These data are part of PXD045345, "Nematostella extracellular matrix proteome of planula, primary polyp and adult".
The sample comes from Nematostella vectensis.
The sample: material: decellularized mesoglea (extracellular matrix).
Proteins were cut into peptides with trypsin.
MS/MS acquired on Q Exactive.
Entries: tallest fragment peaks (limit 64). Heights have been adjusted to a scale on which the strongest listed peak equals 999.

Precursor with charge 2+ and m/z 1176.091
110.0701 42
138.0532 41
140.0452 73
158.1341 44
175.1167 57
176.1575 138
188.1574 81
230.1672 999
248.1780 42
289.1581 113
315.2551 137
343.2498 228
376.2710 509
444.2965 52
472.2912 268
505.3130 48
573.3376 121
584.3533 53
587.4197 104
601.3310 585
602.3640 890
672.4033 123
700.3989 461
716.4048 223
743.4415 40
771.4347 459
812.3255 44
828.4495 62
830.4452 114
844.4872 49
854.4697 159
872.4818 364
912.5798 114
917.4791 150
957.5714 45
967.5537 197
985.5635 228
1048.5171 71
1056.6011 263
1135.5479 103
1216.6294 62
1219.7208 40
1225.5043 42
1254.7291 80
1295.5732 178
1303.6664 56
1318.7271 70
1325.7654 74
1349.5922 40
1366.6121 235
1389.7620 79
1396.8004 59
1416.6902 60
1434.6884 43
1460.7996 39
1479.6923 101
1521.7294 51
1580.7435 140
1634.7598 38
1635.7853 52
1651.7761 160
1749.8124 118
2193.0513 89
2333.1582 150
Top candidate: [+229.1629]-LEEVATLAC[+57.0215]SMSNNPEK[+229.1629] [0.99]
Molecular formula: C93[13C]8H169N23[15N]2O34S2 | Share of listed intensity explained: 83% | Cleavages seen: 16 of 16 | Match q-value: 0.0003 | Observed mass: 2350.167 Da
Peak identities:
  230.1672 cleaved tag
  602.3640 y3
  601.3310 b3
  376.2710 y1
  700.3989 b4
  771.4347 b5
  872.4818 b6
  472.2912 b2
  1056.6011 b8
  1366.6121 y10
  343.2498 b1
  985.5635 b7
  716.4048 y4
  967.5537 b7-H2O
  1295.5732 y9
  1651.7761 y13
  854.4697 b6-H2O
  917.4791 y6
  1580.7435 y12
  315.2551 a1
  672.4033 a4
  573.3376 a3
  1749.8124 b14
  830.4452 y5
  1135.5479 y8
  1479.6923 y11
  1048.5171 y7
  1216.6294 b9
  1416.6902 b11-H2O
  1303.6664 b10
  584.3533 y3-H2O
  444.2965 a2
  1635.7853 b13
  1521.7294 b12
  844.4872 a6
  505.3130 y2
  957.5714 a7
  1434.6884 b11
  743.4415 a5
  1349.5922 y10-NH3
  1634.7598 y13-NH3